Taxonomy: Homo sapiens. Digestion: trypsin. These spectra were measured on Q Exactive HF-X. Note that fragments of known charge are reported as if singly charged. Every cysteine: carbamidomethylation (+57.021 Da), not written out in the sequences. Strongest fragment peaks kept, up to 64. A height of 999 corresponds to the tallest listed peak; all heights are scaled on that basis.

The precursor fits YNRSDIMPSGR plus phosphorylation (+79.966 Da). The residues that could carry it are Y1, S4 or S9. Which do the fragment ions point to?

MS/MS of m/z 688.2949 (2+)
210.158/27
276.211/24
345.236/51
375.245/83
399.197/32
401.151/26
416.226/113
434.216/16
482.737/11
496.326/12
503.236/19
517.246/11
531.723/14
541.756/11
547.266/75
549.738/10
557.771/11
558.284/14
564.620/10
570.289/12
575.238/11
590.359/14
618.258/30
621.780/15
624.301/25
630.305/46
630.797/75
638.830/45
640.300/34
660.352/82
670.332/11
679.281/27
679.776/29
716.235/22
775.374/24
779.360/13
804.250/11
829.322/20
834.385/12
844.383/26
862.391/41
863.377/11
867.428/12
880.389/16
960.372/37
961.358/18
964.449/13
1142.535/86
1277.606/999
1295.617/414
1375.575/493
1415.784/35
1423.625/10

There is a fit between b3 at 434.216 and y9++ at 549.738 and S4, and none between b3 at 434.216 and y9++ at 549.738 and Y1. Localization to S4 is in line with y4 at 416.226, y5 at 547.266 and y6 at 660.352; localization to S9 is not. The peptide is YNRS(ph)DIMPSGR; the site is S4.

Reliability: 99%
Peak annotations:
399.197 → y4-NH3
416.226 → y4
434.216 → b3
503.236 → b4-H3PO4
547.266 → y5
549.738 → y9++
557.771 → y10-H3PO4++
618.258 → b5-H3PO4
660.352 → y6
679.281 → parent-H2O++
679.776 → parent-NH3++
716.235 → b5
775.374 → y7
829.322 → b6
844.383 → y8-H3PO4
862.391 → b7-H3PO4
960.372 → b7
1375.575 → parent